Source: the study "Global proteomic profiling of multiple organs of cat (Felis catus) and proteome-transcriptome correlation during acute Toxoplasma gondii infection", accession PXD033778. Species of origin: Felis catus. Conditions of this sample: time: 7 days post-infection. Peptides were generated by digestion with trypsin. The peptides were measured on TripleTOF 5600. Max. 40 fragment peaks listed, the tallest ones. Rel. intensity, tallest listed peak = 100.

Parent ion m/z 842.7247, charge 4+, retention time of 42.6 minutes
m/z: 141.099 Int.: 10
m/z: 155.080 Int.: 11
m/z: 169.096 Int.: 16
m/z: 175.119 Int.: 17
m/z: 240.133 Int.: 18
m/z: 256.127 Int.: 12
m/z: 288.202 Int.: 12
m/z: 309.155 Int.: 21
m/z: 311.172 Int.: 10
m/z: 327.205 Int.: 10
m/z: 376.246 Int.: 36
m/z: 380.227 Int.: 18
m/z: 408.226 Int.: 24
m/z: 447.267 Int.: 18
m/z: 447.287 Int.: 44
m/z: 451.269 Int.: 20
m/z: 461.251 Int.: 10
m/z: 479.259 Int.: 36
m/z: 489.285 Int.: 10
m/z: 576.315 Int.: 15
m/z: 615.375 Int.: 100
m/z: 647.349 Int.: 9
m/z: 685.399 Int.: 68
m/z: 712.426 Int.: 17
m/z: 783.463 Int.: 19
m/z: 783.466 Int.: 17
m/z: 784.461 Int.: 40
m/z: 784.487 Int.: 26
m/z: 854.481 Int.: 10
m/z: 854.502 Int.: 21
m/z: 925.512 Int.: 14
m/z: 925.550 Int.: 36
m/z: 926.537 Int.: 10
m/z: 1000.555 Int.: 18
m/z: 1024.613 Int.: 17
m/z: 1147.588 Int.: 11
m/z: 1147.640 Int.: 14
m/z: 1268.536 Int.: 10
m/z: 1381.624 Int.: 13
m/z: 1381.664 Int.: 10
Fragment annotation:
ion	m/z
y1 +R	175.119
y2 +I	288.202
y4 +SN	489.285
y6 +PV	685.399
y7 +V	784.461
y9 +TD	1000.555
b1 +(itraq8)-A	376.246
b2 +A	447.287
b4 +PA	615.375
b5 +P	712.426
b6 +A	783.466
b7 +A	854.502
b8 +A	925.550
b9 +V	1024.613
y18-H2O^2	925.512
PG internal	155.080
AP internal	169.096
APA internal	240.133
PTG internal	256.127
PGPG internal	309.155
APAA internal	311.172
PAPAA internal	408.226
PAPAAA internal	479.259
Sequences that fit:
* (itraq8)-AAPAPAAAVPAPGPGVAPVPTGVFTDVPVSNIR (strong)
Modified residues: an iTRAQ 8-plex tag on the N-terminus | Chemical formula: C147[13C]7H247N40[15N]O43 | Calculated monoisotopic mass: 3366.8607 Da | Backbone bonds with an ion: 14 of 32 | Protein: Acetyltransferase component of pyruvate dehydrogenase complex (DLAT, A0ABI7ZC99) | Location: 397-429 | Organism: Felis catus | Order not fixed by the main ion series: P3-A4, P10-F24, T25-D26, P28-V29, S30-N31